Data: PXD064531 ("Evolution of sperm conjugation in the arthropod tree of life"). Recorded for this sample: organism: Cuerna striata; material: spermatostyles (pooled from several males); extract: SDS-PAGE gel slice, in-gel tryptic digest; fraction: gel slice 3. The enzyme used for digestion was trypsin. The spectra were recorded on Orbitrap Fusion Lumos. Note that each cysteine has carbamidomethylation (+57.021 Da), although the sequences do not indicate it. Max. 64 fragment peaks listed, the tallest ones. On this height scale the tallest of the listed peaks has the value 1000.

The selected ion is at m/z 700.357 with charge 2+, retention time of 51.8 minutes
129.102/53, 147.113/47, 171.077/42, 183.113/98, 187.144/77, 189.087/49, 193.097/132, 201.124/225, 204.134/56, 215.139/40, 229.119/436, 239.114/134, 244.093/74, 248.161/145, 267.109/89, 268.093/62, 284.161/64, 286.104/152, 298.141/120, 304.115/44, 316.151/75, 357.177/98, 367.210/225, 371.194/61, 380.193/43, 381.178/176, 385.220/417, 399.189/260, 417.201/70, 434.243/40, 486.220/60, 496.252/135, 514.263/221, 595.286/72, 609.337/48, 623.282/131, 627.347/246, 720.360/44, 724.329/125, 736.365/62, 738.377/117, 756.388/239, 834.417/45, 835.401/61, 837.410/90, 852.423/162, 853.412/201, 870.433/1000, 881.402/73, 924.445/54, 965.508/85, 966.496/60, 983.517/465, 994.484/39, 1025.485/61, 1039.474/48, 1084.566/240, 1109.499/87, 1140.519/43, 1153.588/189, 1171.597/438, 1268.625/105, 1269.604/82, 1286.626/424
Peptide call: IDSTINELEHTK (0.99)
Theoretical neutral mass: 1398.6991 Da
Matched intensity: 81%
Cleavages seen: 11 of 11
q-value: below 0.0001
Residues the ladder does not order: none
Fragment assignments: 147.113 = y1; 248.161 = y2; 385.220 = y3; 514.263 = y4; 627.347 = y5; 756.388 = y6; 870.433 = y7; 983.517 = y8; 1084.566 = y9; 1171.597 = y10; 1286.626 = y11; 229.119 = b2; 316.151 = b3; 417.201 = b4; 129.102 = y1-H2O; 367.210 = y3-H2O; 496.252 = y4-H2O; 609.337 = y5-H2O; 738.377 = y6-H2O; 852.423 = y7-H2O; 853.412 = y7-NH3; 965.508 = y8-H2O; 966.496 = y8-NH3; 1153.588 = y10-H2O; 1268.625 = y11-H2O; 1269.604 = y11-NH3; 298.141 = b3-H2O; 399.189 = b4-H2O; 201.124 = a2; 171.077 = internal ST-H2O; 187.144 = internal TI-CO; 189.087 = internal ST; 215.139 = internal TI; 239.114 = internal HT; 244.093 = internal NE; 267.109 = internal EH; 286.104 = internal DST-H2O; 304.115 = internal DST; 357.177 = internal INE; 380.193 = internal LEH; 486.220 = internal NELE